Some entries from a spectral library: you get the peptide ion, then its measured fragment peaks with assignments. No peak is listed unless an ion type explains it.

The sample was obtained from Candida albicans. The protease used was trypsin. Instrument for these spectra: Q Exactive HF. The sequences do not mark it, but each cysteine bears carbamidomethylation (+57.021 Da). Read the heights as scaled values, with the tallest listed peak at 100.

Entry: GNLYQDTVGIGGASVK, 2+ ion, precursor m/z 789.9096
(129.102, 59) (y1-H2O); (136.076, 27) (imm(Y)); (147.113, 11) (y1); (155.045, 7) (b2-NH3); (172.072, 59) (b2); (246.181, 5) (y2); (249.159, 11) (int(LY-CO)); (257.160, 21) (a3); (277.154, 5) (int(LY)); (285.155, 72) (b3)
(292.129, 9) (int(YQ)); (333.212, 11) (y3); (404.250, 5) (y4); (407.156, 6) (int(YQD)); (420.223, 9) (a4); (431.191, 7) (b4-NH3); (448.219, 9) (b4); (461.271, 13) (y5); (518.292, 61) (y6); (557.299, 7) (y12-H2O 2+)
(559.249, 6) (b5-NH3); (631.375, 16) (y7); (639.324, 5) (y13-NH3 2+); (688.397, 100) (y8); (787.465, 29) (y9); (874.398, 6) (b8-NH3); (888.512, 35) (y10); (891.421, 5) (b8); (1003.539, 78) (y11); (1113.589, 9) (y12-H2O)
(1114.573, 31) (y12-NH3); (1131.598, 69) (y12); (1294.662, 40) (y13)
Reliability: high

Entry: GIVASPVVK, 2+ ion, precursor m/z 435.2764
(129.102, 11) (y1-H2O); (130.086, 2) (y1-NH3); (143.118, 100) (a2); (147.113, 6) (y1); (169.133, 6) (int(PV-CO)); (171.113, 40) (b2); (185.164, 10) (int(IV-CO)); (197.128, 7) (int(PV)); (213.159, 5) (int(IV)); (228.170, 2) (y2-H2O)
(238.118, 2) (int(ASP-H2O)); (246.181, 14) (y2); (256.129, 2) (int(ASP)); (256.165, 2) (y5-H2O 2+); (258.144, 3) (int(VAS)); (270.181, 11) (b3); (284.160, 7) (int(SPV)); (296.196, 7) (int(PVV)); (341.218, 5) (b4); (350.223, 4) (y7 2+)
(355.197, 9) (int(VASP)); (383.228, 5) (int(SPVV)); (426.270, 5) (p-H2O 2+); (442.301, 32) (y4); (511.324, 3) (y5-H2O); (529.334, 40) (y5); (582.360, 6) (y6-H2O); (600.370, 75) (y6); (681.429, 3) (y7-H2O); (699.438, 89) (y7)
Reliability: high

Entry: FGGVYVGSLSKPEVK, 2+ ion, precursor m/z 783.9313
(120.081, 10) (imm(F)); (129.102, 96) (y1-H2O); (136.075, 12) (imm(Y)); (147.113, 16) (y1); (205.097, 8) (b2); (214.118, 6) (int(GGV)); (216.134, 5) (int(SK)); (235.143, 8) (int(VY-CO)); (246.181, 14) (y2); (262.118, 32) (b3)
(263.138, 7) (int(VY)); (320.160, 5) (int(GVY)); (333.191, 52) (a4); (361.186, 27) (b4); (377.181, 11) (int(GGVY)); (472.276, 44) (y4); (496.254, 22) (a5); (524.249, 24) (b5); (595.321, 13) (y11-NH3 2+); (600.369, 7) (y5)
(603.839, 16) (y11 2+); (623.318, 9) (b6); (681.883, 8) (y13 2+); (687.403, 15) (y6); (710.395, 10) (y14 2+); (749.355, 6) (b8-H2O); (767.367, 7) (b8); (774.922, 5) (p-H2O 2+); (800.487, 6) (y7); (887.520, 15) (y8)
(944.539, 100) (y9); (1043.606, 46) (y10); (1206.670, 39) (y11)
Reliability: high

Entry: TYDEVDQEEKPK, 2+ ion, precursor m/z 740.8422
(129.102, 9) (y1-H2O); (136.076, 9) (imm(Y)); (147.113, 3) (y1); (226.155, 6) (y2-H2O); (237.123, 100) (a2); (244.092, 7) (int(DQ)); (244.166, 23) (y2); (245.077, 16) (int(DE)); (265.118, 20) (b2); (372.260, 13) (y3)
(380.145, 25) (b3); (501.303, 11) (y4); (502.177, 7) (int(DQEE)); (509.186, 23) (b4); (608.258, 5) (b5); (608.785, 20) (y10 2+); (610.255, 7) (b10-H2O 2+); (630.347, 6) (y5); (690.324, 8) (y11 2+); (758.404, 13) (y6)
(873.432, 57) (y7); (972.500, 32) (y8); (1101.543, 12) (y9); (1216.569, 68) (y10)
Reliability: high